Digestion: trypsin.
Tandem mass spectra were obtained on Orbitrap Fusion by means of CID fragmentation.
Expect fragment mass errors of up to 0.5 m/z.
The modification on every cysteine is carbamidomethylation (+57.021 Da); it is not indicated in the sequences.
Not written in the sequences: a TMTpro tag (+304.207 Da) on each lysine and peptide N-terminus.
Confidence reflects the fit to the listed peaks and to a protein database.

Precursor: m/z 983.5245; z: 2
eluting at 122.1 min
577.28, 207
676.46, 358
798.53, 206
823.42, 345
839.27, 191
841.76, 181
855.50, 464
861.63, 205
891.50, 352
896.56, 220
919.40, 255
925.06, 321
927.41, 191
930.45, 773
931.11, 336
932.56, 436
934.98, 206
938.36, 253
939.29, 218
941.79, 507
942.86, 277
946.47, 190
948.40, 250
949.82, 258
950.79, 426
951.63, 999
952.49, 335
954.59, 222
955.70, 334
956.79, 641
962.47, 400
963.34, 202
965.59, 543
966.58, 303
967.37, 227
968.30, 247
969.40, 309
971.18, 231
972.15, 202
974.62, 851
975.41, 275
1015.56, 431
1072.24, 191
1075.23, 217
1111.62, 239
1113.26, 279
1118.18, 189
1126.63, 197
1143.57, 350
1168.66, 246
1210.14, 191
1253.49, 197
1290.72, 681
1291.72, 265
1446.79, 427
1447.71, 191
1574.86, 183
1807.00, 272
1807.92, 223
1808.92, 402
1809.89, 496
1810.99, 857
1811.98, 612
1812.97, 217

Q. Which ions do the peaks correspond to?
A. [(798.53, "y8"), (855.50, "y9"), (1015.56, "y10"), (1143.57, "y11"), (1290.72, "y12"), (1446.79, "y14"), (1574.86, "y15"), (577.28, "b3"), (676.46, "b4"), (823.42, "b5"), (951.63, "b6"), (1111.62, "b7"), (1168.66, "b8"), (1126.63, "y11-NH3"), (974.62, "p-H2O++"), (952.49, "b6 13C"), (1291.72, "y12 13C"), (1447.71, "y14 13C")]

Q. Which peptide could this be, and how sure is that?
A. SQGVFQCGPASVIGVR
How sure: 99%

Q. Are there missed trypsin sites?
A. Zero missed sites.

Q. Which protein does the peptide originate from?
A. Protein-glutamine gamma-glutamyltransferase E (TGM3, Q08188), residues 361 to 376.

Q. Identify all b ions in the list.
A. b3, b4, b5, b6, b7 and b8.